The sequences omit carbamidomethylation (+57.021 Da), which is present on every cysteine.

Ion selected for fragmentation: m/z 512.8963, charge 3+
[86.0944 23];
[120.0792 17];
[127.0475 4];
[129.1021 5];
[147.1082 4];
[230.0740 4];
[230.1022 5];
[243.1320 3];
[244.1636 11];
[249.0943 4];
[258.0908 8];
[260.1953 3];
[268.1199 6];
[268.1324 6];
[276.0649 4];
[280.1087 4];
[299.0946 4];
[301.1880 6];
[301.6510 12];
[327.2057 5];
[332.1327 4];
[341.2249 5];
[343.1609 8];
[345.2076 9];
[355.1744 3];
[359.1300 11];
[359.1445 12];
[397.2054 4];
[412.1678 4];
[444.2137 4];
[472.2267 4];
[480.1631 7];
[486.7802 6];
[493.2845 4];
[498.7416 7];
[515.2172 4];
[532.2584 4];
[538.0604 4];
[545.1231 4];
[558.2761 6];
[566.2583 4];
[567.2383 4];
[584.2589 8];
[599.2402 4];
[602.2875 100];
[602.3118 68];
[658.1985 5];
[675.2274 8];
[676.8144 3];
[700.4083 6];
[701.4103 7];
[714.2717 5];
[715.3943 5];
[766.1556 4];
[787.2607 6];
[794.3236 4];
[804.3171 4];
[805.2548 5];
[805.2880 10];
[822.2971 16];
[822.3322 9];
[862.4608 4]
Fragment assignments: 602.2875 -> y5+; 86.0944 -> imm. L/I; 120.0792 -> imm. F; 822.2971 -> b7+; 301.6510 -> y5++; 244.1636 -> y2+; 805.2880 -> b7-NH3+; 345.2076 -> y3+; 675.2274 -> b6+; 258.0908 -> int PC; 343.1609 -> int DLN; 268.1324 -> b3-H2O+; 658.1985 -> b6-NH3+; 715.3943 -> y6+; 129.1021 -> y1-H2O+; 327.2057 -> y3-H2O+; 862.4608 -> y7+; 515.2172 -> b5+; 230.0740 -> int ND; 276.0649 -> int DC
Top hit: GDLNDCFIPCTPK
How sure: confident, 99%
Other possibilities: none
Modifications: only the fixed ones; Chemical formula: C65H101N17O22S2; Bond coverage: 6 of 12; Precursor neutral mass: 1535.667 Da

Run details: Sample origin: Homo sapiens. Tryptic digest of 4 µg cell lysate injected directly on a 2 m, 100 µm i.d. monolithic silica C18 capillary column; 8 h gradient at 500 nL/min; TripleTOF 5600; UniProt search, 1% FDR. Digestion of the proteins employed trypsin. Spectra were acquired on TripleTOF 5600.